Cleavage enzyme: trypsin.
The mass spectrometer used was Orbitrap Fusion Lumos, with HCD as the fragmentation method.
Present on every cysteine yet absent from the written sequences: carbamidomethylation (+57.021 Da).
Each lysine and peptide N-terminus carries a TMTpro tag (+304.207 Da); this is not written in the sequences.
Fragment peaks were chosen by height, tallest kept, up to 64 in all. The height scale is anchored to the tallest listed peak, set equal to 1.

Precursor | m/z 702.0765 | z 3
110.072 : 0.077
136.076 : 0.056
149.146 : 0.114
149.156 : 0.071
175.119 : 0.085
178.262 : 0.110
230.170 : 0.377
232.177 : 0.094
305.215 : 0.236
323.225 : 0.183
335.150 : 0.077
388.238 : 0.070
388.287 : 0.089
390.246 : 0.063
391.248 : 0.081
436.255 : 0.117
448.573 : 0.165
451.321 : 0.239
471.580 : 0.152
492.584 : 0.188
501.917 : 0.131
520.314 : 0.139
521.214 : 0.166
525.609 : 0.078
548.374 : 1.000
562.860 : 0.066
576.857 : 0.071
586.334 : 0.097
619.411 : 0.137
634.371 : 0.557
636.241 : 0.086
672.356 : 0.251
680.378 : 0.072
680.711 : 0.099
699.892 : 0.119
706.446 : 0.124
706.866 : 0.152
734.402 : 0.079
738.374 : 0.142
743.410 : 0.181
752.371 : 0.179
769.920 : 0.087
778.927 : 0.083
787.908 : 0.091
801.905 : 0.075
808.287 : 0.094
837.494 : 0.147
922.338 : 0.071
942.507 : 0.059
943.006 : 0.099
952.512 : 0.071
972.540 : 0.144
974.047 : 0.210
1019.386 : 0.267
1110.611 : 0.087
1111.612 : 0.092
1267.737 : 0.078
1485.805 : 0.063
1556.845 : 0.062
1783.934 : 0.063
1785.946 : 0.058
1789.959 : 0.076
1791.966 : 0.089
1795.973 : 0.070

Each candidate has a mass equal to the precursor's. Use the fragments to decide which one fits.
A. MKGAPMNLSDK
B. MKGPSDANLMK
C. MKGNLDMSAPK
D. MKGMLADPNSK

Final answer: C, MKGNLDMSAPK.

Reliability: near certain, 99%
What each peak is: y1 451.321, y2 548.374, y3 619.411, y4 706.446, y6 952.512, b1 436.255, b4++ 520.314, b5++ 576.857, b6 1267.737, b6++ 634.371, b7++ 699.892, b8 1485.805, b8++ 743.410, b9 1556.845, b9++ 778.927, b8-H2O++ 734.402, b9-H2O++ 769.920, whole tag 305.215